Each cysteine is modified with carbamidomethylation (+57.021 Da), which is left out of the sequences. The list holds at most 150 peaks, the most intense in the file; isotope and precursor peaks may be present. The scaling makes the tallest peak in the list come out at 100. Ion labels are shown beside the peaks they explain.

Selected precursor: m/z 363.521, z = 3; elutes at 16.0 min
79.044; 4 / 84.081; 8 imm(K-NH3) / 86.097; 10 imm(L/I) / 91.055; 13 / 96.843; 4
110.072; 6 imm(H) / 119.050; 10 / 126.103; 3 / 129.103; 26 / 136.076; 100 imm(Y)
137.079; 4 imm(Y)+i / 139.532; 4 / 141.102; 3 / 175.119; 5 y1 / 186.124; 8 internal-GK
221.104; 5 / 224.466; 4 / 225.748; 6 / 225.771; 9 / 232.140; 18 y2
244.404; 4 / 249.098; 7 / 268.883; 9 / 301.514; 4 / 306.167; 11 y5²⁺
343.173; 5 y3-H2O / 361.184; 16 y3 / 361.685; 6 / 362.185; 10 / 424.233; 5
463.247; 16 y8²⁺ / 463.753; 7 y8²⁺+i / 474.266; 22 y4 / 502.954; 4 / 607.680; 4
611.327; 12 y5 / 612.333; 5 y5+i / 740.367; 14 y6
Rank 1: YGKEHLEGR [0.99]
Mods: none; Molecular formula: C47H73N15O15; Calculated mass: 1087.5411 Da; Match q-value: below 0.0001; Protein: NAD(P)/FAD-dependent oxidoreductase (OGH68_14210, A0ABY6I8F8); Position in protein: 224-232; Protein's organism: Streptomyces peucetius; Neutral mass: 1087.541 Da; Residues whose order the peaks leave open: G2-K3

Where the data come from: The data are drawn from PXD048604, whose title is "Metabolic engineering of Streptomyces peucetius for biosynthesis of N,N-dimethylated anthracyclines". Organism(s): Streptomyces peucetius subsp. caesius. Proteolytic enzyme: trypsin. MS instrument: Q Exactive HF | fragmentation: HCD.